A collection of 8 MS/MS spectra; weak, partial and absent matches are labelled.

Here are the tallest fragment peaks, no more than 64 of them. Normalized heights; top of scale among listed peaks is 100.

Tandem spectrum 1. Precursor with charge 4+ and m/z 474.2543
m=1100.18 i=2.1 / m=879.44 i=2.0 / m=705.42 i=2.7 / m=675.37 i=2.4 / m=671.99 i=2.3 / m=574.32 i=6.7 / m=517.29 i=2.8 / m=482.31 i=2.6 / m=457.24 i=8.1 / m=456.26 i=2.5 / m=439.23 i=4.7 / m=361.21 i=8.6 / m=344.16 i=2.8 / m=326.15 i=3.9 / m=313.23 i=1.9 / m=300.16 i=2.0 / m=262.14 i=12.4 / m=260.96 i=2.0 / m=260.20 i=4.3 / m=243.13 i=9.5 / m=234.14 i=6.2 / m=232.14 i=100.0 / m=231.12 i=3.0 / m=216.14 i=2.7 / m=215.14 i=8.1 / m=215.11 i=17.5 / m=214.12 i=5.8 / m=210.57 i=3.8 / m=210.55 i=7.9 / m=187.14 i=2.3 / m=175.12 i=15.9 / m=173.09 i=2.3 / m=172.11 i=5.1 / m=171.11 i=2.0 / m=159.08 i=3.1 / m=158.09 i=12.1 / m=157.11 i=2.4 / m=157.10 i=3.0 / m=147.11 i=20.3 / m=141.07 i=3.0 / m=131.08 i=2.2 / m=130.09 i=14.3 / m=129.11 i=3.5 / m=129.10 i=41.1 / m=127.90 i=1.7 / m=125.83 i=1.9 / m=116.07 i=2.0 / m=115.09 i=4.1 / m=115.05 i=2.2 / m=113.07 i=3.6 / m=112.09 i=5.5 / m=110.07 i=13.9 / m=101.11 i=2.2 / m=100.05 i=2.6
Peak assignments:
101.11 a1
110.07 imm(H)
112.09 imm(R-NH3)
113.07 b3^3
129.10 y1-H2O
129.11 imm(R)
130.09 y1-NH3
147.11 y1
214.12 int(GGV)
262.14 y2
361.21 y3
517.29 y5
574.32 y6
675.37 y7
Peptide call: KHARPNPM(+15.99)LGTTGGVVDK
Match probability: 0.90

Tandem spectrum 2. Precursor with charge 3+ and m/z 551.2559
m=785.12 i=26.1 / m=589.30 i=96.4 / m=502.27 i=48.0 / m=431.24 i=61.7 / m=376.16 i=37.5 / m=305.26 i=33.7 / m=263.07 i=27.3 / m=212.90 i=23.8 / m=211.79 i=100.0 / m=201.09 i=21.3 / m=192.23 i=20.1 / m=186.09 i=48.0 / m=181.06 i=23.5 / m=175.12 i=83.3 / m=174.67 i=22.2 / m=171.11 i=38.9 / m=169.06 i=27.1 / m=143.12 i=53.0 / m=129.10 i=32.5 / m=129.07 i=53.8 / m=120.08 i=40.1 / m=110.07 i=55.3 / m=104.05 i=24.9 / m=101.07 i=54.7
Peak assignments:
101.07 imm(Q)
104.05 imm(M)
175.12 y1
263.07 b2
376.16 b3
431.24 y4
502.27 y5
589.30 y6
Peptide call: M(+15.99)DLQMTAAGQSAGQAR
Match probability: 0.90

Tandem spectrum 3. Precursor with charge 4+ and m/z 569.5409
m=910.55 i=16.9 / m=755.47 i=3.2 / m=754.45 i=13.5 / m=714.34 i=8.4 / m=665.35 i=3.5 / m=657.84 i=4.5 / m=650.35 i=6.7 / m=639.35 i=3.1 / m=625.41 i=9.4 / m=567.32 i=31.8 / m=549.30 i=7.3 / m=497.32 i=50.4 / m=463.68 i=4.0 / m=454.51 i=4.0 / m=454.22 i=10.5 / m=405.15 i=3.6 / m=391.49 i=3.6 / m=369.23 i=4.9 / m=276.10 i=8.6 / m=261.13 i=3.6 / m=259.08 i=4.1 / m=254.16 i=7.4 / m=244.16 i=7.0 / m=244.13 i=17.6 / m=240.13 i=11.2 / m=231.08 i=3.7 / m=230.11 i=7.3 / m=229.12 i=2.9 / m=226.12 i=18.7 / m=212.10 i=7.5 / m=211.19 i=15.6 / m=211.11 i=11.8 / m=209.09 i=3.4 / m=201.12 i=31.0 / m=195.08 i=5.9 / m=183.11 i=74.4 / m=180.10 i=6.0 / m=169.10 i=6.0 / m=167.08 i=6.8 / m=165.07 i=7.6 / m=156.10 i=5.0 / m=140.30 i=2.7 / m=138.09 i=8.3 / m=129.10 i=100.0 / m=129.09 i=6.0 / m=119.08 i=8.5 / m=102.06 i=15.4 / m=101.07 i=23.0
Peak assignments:
101.07 imm(Q)
102.06 a1
129.10 y1-H2O
201.12 a2
211.11 b2-H2O
229.12 b2
244.16 y2
405.15 int(M(+15.99)QE)
454.22 b4-H2O
497.32 y4
567.32 b5-H2O
625.41 y5
657.84 y11^2
714.34 b6-H2O
754.45 y6
910.55 y8
Peptide call: EVDKIM(+15.99)TQM(+15.99)QEGVEKPRPK
Match probability: 0.90

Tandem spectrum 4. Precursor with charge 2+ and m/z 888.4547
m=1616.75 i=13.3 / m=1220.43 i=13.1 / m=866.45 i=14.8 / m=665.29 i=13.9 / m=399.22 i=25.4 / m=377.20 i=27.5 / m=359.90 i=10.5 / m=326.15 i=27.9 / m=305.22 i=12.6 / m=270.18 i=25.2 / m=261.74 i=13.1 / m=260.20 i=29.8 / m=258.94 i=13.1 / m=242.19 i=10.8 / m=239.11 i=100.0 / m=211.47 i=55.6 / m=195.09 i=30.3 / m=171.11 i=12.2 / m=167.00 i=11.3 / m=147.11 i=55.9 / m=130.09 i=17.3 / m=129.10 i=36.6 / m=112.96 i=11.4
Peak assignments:
129.10 y1-H2O
130.09 y1-NH3
147.11 y1
239.11 b2
242.19 y2-H2O
260.20 y2
326.15 b3
Peptide call: THSM(+15.99)LKDQVM(+15.99)EALLK
Match probability: 0.90

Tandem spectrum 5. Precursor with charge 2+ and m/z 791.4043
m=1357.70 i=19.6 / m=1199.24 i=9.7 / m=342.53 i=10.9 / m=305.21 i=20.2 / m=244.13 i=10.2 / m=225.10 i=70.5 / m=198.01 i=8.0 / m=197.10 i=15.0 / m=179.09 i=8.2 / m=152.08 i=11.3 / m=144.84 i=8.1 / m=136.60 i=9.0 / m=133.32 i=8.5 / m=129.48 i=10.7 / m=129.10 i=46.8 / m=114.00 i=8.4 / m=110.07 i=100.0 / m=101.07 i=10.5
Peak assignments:
101.07 imm(Q)
110.07 imm(H)
129.10 y1-H2O
197.10 a2
225.10 b2
244.13 int(DK)
1357.70 y11
Peptide call: HSPQEQSWLDKVK
Match probability: 0.60

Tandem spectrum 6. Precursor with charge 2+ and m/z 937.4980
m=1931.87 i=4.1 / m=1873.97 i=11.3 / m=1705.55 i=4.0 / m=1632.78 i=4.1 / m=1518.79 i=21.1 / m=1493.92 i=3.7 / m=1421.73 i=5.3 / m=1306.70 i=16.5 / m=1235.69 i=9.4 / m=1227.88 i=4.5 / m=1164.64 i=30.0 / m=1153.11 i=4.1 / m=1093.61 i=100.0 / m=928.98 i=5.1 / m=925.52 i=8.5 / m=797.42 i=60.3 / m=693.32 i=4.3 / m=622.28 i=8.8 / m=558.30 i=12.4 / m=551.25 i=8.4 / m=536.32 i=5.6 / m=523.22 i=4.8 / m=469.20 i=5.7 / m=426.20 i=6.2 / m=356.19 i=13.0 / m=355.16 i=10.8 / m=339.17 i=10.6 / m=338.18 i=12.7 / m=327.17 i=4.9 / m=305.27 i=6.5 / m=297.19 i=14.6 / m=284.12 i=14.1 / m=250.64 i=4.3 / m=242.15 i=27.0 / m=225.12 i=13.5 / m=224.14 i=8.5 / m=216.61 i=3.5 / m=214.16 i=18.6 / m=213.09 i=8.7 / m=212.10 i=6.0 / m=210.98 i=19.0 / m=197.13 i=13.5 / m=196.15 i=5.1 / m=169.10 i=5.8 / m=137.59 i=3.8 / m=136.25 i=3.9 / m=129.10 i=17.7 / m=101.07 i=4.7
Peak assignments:
101.07 a1
169.10 int(AP)
212.10 int(NP)
213.09 int(PD)
214.16 a2
224.14 b2-H2O
225.12 b2-NH3
242.15 b2
284.12 int(PDA)
297.19 int(PAK)
338.18 b3-H2O
339.17 b3-NH3
355.16 int(PDAA)
356.19 b3
426.20 int(PDAAA)
536.32 int(PAKPAA)
551.25 b5-NH3
558.30 y6
622.28 b6-NH3
693.32 b7-NH3
797.42 y9
925.52 y10
928.98 precursor-NH3^2
1093.61 y12
1164.64 y13
1235.69 y14
1306.70 y15
1421.73 y16
1518.79 y17
1873.97 precursor
Peptide call: QLNPDAAAPAKPAAPAGTGR
Match probability: 0.99

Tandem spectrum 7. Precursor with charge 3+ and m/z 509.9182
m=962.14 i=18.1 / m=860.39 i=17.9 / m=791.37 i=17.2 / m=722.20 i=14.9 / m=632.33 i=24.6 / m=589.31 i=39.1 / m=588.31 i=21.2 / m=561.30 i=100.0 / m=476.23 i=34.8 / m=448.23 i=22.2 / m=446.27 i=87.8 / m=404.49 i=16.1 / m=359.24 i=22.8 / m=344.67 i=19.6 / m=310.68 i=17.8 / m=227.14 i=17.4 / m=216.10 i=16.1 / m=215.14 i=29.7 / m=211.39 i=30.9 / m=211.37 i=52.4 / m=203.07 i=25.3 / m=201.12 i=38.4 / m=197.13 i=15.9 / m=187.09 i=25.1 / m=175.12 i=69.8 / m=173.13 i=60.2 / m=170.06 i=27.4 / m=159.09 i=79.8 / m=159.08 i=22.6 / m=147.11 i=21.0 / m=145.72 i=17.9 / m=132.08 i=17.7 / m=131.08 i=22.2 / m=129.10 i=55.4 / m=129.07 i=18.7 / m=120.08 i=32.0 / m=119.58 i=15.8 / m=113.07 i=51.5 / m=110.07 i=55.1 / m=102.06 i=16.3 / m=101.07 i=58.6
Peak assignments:
102.06 a1
110.07 imm(H)
175.12 y1
215.14 a2
359.24 y3
446.27 y4
476.23 b4-H2O
561.30 y5
589.31 b5-H2O
632.33 y6
791.37 b7-H2O
Peptide call: ELNHLSDSADSAIR
Match probability: 0.90

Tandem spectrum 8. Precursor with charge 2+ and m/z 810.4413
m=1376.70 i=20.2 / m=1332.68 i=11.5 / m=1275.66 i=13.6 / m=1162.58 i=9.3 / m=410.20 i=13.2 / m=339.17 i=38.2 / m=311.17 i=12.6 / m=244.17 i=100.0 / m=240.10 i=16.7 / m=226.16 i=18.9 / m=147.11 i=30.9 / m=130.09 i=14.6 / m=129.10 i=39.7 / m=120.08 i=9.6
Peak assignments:
129.10 y1-H2O
130.09 y1-NH3
147.11 y1
226.16 y2-H2O
240.10 b2
244.17 y2
311.17 a3
339.17 b3
410.20 b4
1162.58 b10
1275.66 b11
1376.70 b12
Peptide call: (-17.03)-QQVAEPLRQEITPK
Match probability: 0.99

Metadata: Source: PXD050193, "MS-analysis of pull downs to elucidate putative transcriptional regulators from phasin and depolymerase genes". The sample comes from Cupriavidus necator H16. Sample conditions: strain: Re2058/pCB113 (derived from H16); material: promoter pull-down eluate from crude protein extract; medium: mineral salts medium with canola oil and urea; treatment: promoter DNA pull-down. Digestion: trypsin. The experiment used Q Exactive HF as its mass spectrometer. These are deconvoluted peaks, so an ion of higher charge, the precursor included, can appear at its 1+ m/z.